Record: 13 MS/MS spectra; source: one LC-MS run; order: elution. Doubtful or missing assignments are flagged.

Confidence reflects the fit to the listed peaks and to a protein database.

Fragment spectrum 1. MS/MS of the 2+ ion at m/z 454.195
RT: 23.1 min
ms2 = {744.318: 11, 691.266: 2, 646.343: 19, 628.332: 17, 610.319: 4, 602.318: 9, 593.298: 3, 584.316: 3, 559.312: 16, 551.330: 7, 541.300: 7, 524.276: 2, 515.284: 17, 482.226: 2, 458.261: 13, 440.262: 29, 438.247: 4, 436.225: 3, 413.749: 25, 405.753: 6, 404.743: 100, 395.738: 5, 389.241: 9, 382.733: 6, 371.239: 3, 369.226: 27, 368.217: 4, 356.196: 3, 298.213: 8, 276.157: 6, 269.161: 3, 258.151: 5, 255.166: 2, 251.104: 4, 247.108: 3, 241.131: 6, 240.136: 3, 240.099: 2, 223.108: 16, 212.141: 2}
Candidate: YSTS(ph)LEK [probable, 90%]
Chemical formula: C36H59N8O17P
From protein: Spliceosome associated factor 3, U4/U6 recycling protein (SART3, Q15020)
Order not shown by the fragments: T3-S4, E6-K7
Matched peaks:
276.16	y2
389.24	y3
744.32	y6
251.10	b2
458.26	y4-H3PO4
559.31	y5-H3PO4
646.34	y6-H3PO4
223.11	a2

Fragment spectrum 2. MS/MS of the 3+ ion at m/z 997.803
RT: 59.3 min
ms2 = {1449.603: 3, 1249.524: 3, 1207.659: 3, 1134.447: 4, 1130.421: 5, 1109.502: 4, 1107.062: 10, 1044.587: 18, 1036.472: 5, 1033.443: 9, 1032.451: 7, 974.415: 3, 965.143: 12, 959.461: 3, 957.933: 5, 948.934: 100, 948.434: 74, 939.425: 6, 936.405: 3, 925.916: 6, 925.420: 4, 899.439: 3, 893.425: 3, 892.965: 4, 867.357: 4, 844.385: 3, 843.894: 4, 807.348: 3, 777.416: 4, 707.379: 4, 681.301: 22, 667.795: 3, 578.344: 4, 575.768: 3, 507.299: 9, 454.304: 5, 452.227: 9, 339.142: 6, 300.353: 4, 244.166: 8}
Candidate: YREYS(ph)PPYAPSHQQYPPSHATPLPK [probable, 90%]
Chemical formula: C135H192N35O41P
From protein: Zinc finger CCCH domain-containing protein 4 (ZC3H4, Q9UPT8)
Order not shown by the fragments: Y1-S5, P6-A9, P10-Q14, P16-T21, P22-L23, P24-K25
Matched peaks:
244.17	y2
454.30	y4
1044.59	y10
1207.66	y11
892.97	y16²⁺
1107.06	y20²⁺
974.42	b15²⁺
681.30	b5-H3PO4
1109.50	b9-H3PO4
843.89	b14-H3PO4²⁺
925.42	b15-H3PO4²⁺
965.14	precursor-H3PO4³⁺
925.92	b15-H3PO4²⁺ M+1

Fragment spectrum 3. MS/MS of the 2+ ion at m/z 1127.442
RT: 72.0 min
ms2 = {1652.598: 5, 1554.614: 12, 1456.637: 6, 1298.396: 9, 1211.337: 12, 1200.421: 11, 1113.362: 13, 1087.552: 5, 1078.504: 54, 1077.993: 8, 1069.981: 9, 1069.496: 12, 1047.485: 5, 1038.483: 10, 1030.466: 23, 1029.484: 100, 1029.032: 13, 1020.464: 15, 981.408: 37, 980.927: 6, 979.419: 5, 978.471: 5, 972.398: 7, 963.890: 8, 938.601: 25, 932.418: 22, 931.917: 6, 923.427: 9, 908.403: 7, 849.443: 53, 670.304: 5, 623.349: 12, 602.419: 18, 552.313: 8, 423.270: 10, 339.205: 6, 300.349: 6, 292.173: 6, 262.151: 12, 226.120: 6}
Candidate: KDELS(ph)DWSLAGEDDRDS(ph)R [outside chance, 30%]; alternatively KDELS(ph)DWS(ph)LAGEDDRDSR [outside chance, 15%]; alternatively KDELSDWS(ph)LAGEDDRDS(ph)R [outside chance, 10%]
Same sequence; the site is what is uncertain.
Matched peaks for the leading candidate:
226.12	b2-H2O
670.30	b6-H3PO4

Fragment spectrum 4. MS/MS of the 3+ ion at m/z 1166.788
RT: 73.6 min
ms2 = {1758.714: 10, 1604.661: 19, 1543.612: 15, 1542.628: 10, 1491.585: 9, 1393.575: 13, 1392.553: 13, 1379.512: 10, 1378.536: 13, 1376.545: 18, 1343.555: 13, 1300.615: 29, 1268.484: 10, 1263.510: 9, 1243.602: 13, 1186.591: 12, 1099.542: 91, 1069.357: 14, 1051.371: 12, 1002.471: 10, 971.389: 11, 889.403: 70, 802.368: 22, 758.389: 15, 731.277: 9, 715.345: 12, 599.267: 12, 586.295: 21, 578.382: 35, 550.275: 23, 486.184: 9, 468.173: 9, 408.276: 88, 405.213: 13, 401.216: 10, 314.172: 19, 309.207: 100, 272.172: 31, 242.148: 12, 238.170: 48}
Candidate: ESESALMEDRDES(ph)EVS(ph)DEGGSPISSEGQEPR [favoured, 70%]; alternatively ESES(ph)ALMEDRDESEVS(ph)DEGGSPISSEGQEPR [outside chance, 5%]; alternatively ESES(ph)ALMEDRDES(ph)EVSDEGGSPISSEGQEPR [outside chance, 5%]; alternatively ES(ph)ESALMEDRDESEVS(ph)DEGGSPISSEGQEPR [outside chance, 5%]
Same sequence; the site is what is uncertain.
From protein: Cyclin-G-associated kinase (GAK, O14976)
Matched peaks for the leading candidate:
272.17	y2
401.22	y3
586.30	y5
715.35	y6
802.37	y7
889.40	y8
1002.47	y9
1099.54	y10
550.28	y10²⁺
1186.59	y11
1243.60	y12
1300.62	y13
1263.51	b11
1392.55	b12
486.18	b5-H2O
599.27	b6-H2O

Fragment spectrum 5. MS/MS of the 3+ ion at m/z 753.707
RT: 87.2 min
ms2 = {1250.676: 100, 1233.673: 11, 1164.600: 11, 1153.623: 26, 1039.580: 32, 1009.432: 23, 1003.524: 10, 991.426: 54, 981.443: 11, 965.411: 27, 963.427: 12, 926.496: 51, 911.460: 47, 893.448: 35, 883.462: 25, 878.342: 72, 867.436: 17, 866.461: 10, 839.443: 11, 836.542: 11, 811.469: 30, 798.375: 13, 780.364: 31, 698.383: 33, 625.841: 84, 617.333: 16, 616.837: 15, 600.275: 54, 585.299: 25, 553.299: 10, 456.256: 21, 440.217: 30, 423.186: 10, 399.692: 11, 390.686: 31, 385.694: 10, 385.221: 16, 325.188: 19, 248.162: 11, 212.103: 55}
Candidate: SRESAS(ph)PTIPNLDLLEAHTK [probable, 85%]; alternatively SRES(ph)ASPTIPNLDLLEAHTK [outside chance, 10%]
Same sequence; the site is what is uncertain.
Chemical formula: C93H156N27O36P
From protein: Lysine-specific demethylase PHF2 (PHF2, O75151)
Order not shown by the fragments: S1-I9, T19-K20
Matched peaks for the leading candidate:
248.16	y2
385.22	y3
456.26	y4
585.30	y5
698.38	y6
811.47	y7
926.50	y8
1039.58	y9
1153.62	y10
1250.68	y11
625.84	y11²⁺
1009.43	b9
616.84	y11-H2O²⁺
617.33	y11-NH3²⁺
600.28	b6-H3PO4
798.38	b8-H3PO4
878.34	b8-H2O
399.69	b8-H3PO4²⁺
911.46	b9-H3PO4
991.43	b9-H2O
981.44	a9
212.10	int(PN)
325.19	int(IPN)
440.22	int(PNLD)
553.30	int(PNLDL)

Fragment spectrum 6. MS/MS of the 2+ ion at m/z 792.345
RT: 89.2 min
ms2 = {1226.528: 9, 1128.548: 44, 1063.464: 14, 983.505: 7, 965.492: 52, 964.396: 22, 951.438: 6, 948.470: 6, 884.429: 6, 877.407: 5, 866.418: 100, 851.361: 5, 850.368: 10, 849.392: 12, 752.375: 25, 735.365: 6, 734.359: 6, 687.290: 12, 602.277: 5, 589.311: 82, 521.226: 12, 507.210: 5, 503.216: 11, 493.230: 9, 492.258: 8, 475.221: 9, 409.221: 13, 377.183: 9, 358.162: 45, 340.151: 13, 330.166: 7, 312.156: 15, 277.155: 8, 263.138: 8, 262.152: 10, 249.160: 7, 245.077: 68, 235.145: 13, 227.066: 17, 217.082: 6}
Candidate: EDIYVNYPT(ph)FSR [secure, 98%]
Chemical formula: C69H99N16O25P
From protein: CD226 antigen (CD226, Q15762)
Order not shown by the fragments: E1-D2, N6-Y7, P8-T9, S11-R12
Matched peaks:
262.15	y2
409.22	y3
687.29	y5
964.40	y7
1063.46	y8
1226.53	y9
245.08	b2
358.16	b3
521.23	b4
492.26	y4-H3PO4
589.31	y5-H3PO4
752.38	y6-H3PO4
866.42	y7-H3PO4
965.49	y8-H3PO4
1128.55	y9-H3PO4
227.07	b2-H2O
340.15	b3-H2O
503.22	b4-H2O
217.08	a2
330.17	a3
493.23	a4
235.15	int(YV-CO)
249.16	int(IY-CO)
263.14	int(YV)
277.16	int(IY)
377.18	int(YVN)

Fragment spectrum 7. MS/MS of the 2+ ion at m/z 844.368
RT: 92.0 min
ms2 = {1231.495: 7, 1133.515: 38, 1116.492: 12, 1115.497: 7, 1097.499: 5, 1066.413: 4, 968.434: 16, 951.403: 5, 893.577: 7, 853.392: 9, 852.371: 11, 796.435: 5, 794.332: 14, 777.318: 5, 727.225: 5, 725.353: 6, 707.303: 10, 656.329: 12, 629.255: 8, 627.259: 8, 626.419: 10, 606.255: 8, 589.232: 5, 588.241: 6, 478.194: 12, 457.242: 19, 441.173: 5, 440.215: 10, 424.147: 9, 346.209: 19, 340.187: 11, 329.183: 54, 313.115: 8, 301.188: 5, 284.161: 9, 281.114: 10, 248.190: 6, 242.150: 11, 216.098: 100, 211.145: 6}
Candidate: TNLQPLESTQS(ph)QDF [probable, 90%]; alternatively TNLQPLEST(ph)QSQDF [outside chance, 5%]
Same sequence; the site is what is uncertain.
Chemical formula: C68H107N18O30P
From protein: DNA replication complex GINS protein PSF2 (GINS2, Q9Y248)
Order not shown by the fragments: T1-N2, P5-Q12, D13-F14
Matched peaks for the leading candidate:
281.11	y2
1231.50	y10
216.10	b2
329.18	b3
457.24	b4
478.19	y4-H3PO4
606.26	y5-H3PO4
707.30	y6-H3PO4
794.33	y7-H3PO4
1133.52	y10-H3PO4
440.22	b4-NH3
301.19	a3
211.15	int(PL)
242.15	int(LQ)
340.19	int(PLE)
656.33	int(PLESTQ)

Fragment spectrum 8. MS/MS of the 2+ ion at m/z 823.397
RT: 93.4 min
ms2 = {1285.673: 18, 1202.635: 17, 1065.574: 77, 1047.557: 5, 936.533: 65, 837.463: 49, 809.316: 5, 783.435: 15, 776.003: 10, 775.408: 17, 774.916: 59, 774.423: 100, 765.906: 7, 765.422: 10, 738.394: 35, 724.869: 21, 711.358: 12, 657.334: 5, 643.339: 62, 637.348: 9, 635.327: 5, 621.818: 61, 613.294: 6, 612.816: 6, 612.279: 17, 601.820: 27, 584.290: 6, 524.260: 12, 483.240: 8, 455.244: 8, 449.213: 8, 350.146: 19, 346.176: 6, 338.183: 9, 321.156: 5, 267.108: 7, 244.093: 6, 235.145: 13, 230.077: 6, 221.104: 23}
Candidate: VYT(ph)HEVVTLWYR [secure, 99%]
Chemical formula: C75H109N18O22P
From protein: Cyclin-dependent kinase 1 (CDK1, P06493)
Order not shown by the fragments: V1-T3, Y11-R12
Matched peaks:
338.18	y2
524.26	y3
637.35	y4
738.39	y5
837.46	y6
936.53	y7
1065.57	y8
1202.64	y9
601.82	y9²⁺
321.16	y2-NH3
1047.56	y8-H2O
1285.67	y10-H3PO4
643.34	y10-H3PO4²⁺
724.87	y11-H3PO4²⁺
346.18	b3-H3PO4
483.24	b4-H3PO4
612.28	b5-H3PO4
235.15	a2
267.11	int(HE)

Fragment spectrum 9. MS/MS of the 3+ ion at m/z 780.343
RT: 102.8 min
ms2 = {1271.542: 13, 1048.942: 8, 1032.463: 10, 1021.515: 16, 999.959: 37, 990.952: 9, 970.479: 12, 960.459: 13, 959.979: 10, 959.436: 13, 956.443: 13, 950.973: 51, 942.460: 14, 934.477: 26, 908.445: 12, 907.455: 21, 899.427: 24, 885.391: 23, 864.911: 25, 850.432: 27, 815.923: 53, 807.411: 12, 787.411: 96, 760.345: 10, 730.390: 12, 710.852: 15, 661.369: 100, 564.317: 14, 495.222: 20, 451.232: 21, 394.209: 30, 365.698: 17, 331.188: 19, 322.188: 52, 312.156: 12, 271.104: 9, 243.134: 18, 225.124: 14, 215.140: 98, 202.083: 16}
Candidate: ELSNS(ph)PLRENSFGS(ph)PLEFR [secure, 99%]
Chemical formula: C95H149N27O38P2
From protein: Serine/arginine repetitive matrix protein 2 (SRRM2, Q9UQ35)
Order not shown by the fragments: E1-L2, S3-S5, P6-S11, G13-S14, F18-R19
Matched peaks:
322.19	y2
451.23	y3
564.32	y4
661.37	y5
331.19	y5²⁺
885.39	y7
1032.46	y8
864.91	y14²⁺
1048.94	y17²⁺
243.13	b2
730.39	y6-H3PO4
365.70	y6-H3PO4²⁺
787.41	y7-H3PO4
394.21	y7-H3PO4²⁺
934.48	y8-H3PO4
1021.52	y9-H3PO4
710.85	y12-H3PO4²⁺
815.92	y14-H3PO4²⁺
899.43	y15-H3PO4²⁺
956.44	y16-H3PO4²⁺
999.96	y17-H3PO4²⁺
225.12	b2-H2O
312.16	b3-H2O
959.44	b8-H2O
215.14	a2
202.08	int(SN)

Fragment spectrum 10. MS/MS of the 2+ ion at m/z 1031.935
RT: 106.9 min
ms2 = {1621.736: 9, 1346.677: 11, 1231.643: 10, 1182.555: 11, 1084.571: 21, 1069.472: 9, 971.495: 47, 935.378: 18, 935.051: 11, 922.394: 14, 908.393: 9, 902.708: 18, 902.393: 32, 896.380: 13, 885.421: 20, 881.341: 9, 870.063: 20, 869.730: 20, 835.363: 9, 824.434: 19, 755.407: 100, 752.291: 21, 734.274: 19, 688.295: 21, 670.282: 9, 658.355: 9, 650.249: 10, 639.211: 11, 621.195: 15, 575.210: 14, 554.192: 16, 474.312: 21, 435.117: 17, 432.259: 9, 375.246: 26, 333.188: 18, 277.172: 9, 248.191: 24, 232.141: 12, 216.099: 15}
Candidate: NTENC(cam)DFLFS(ph)PPEVTGR [secure, 99%]
Chemical formula: C85H128N23O33PS
From protein: Transforming acidic coiled-coil-containing protein 3 (TACC3, Q9Y6A5)
Order not shown by the fragments: N1-T2, E3-F7, P12-E13, G16-R17
Matched peaks:
232.14	y2
333.19	y3
432.26	y4
658.36	y6
755.41	y7
922.39	y8
1069.47	y9
1182.56	y10
216.10	b2
824.43	y8-H3PO4
971.50	y9-H3PO4
1084.57	y10-H3PO4
1231.64	y11-H3PO4
1346.68	y12-H3PO4

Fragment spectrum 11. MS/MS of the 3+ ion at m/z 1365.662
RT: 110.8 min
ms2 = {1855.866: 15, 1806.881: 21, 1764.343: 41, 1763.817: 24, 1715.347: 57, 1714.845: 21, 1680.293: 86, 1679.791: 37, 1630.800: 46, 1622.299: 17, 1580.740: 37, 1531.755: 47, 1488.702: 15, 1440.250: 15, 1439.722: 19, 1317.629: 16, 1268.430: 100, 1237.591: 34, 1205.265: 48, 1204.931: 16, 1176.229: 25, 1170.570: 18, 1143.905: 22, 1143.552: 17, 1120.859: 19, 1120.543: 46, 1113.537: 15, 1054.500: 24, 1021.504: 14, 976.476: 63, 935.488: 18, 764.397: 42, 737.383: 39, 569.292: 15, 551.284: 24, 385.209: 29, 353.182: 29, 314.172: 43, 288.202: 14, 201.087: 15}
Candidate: LAEAPSPAPTPSPTPVEDLGPQTSTSPGRLS(ph)PDFAEELR [uncertain, 45%]; alternatively LAEAPSPAPTPSPTPVEDLGPQTSTS(ph)PGRLSPDFAEELR [outside chance, 25%]; alternatively LAEAPSPAPTPSPT(ph)PVEDLGPQTSTSPGRLSPDFAEELR [outside chance, 5%]; alternatively LAEAPSPAPTPSPTPVEDLGPQTS(ph)TSPGRLSPDFAEELR [outside chance, 5%]
Same sequence; the site is what is uncertain.
Matched peaks for the leading candidate:
288.20	y2
764.40	y6
976.48	y8
1488.70	y27²⁺
1580.74	y29²⁺
1679.79	y31²⁺
1763.82	y33²⁺
1855.87	y35²⁺
314.17	b3
385.21	b4
569.29	b6
737.38	b8
935.49	b10
1439.72	y27-H3PO4²⁺
1531.76	y29-H3PO4²⁺
1630.80	y31-H3PO4²⁺
1714.85	y33-H3PO4²⁺
1806.88	y35-H3PO4²⁺
551.28	b6-H2O
201.09	int(AE)
353.18	int(APSP)
1680.29	y31²⁺ M+1
1715.35	y33-H3PO4²⁺ M+1

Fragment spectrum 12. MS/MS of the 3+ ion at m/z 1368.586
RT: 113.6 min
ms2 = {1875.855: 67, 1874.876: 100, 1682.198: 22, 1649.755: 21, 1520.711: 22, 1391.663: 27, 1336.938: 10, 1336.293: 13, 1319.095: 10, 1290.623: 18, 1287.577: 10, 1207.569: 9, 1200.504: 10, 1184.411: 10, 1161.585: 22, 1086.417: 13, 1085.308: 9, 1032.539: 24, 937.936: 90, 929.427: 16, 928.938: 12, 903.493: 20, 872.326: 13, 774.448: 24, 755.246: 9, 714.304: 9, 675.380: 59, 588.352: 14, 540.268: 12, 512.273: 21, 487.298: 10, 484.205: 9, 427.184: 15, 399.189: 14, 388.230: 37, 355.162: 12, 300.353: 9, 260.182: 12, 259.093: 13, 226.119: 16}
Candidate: ENDS(ph)SEEVDVFQGSSPVDDIPQEETEEEEVSTVNVR [uncertain, 40%]; alternatively ENDSS(ph)EEVDVFQGSSPVDDIPQEETEEEEVSTVNVR [uncertain, 40%]; alternatively ENDSSEEVDVFQGSS(ph)PVDDIPQEETEEEEVSTVNVR [outside chance, 10%]
Same sequence; the site is what is uncertain.
From protein: Sister chromatid cohesion protein PDS5 homolog B (PDS5B, Q9NTI5)
Matched peaks for the leading candidate:
388.23	y3
487.30	y4
588.35	y5
675.38	y6
774.45	y7
903.49	y8
1032.54	y9
1161.59	y10
1290.62	y11
1391.66	y12
1520.71	y13
1649.76	y14
1874.88	y16
937.94	y16²⁺
1207.57	y21²⁺
1184.41	b10
928.94	y16-H2O²⁺
929.43	y16-NH3²⁺
872.33	b8-H3PO4
1086.42	b10-H3PO4
226.12	int(PQ)
259.09	int(EE)
355.16	int(PQE)
399.19	int(SPVD)
427.18	int(PVDD)
484.21	int(PQEE)
540.27	int(PVDDI)

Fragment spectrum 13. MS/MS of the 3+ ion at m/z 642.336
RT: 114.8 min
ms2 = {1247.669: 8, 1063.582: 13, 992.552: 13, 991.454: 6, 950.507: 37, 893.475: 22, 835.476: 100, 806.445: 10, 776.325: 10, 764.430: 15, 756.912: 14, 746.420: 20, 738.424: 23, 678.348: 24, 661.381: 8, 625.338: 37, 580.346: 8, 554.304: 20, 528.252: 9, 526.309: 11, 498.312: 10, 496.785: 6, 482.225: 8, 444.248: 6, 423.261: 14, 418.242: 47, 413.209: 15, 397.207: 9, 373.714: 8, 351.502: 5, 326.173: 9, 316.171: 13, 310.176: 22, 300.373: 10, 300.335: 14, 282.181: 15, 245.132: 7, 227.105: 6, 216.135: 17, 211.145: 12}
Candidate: VSKPVS(ph)PSLDPLAMLYK [probable, 95%]
Chemical formula: C85H142N19O27PS
From protein: Teashirt homolog 1 (TSHZ1, Q6ZSZ6)
Order not shown by the fragments: V1-S6, P7-S8, Y16-K17
Matched peaks:
310.18	y2
423.26	y3
554.30	y4
625.34	y5
738.42	y6
835.48	y7
418.24	y7²⁺
950.51	y8
1063.58	y9
1247.67	y11
756.91	y14-H3PO4²⁺
580.35	b6-H3PO4
764.43	b8-H3PO4
992.55	b10-H3PO4
211.15	int(PL)
216.14	int(SK)
245.13	int(ML)
282.18	int(PLA)
316.17	int(LAM)
326.17	int(LDP)
397.21	int(DPLA)
526.31	int(PLAML)

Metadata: This sample is of Homo sapiens origin. The study asks why CD22BBz CAR T-cells respond poorly to antigen-low leukemia, using SILAC phosphoproteomics. CD22BBz CAR Jurkat cells were co-incubated for 15 minutes with NALM6 cells expressing wild-type or low CD22. Heavy and light CAR-Jurkat cells were mixed per replicate, with label-flip in two of four replicates. Conditions of this sample: strain: Jurkat (CD22BBz CAR clone) co-incubated with NALM6; material: cells; time: 15 min co-incubation; extract: phosphopeptides (TiO2 and Fe-NTA enrichment); fraction: high pH fraction 6. Proteolysis was carried out with trypsin. Recorded with HCD fragmentation (instrument: Q Exactive HF-X).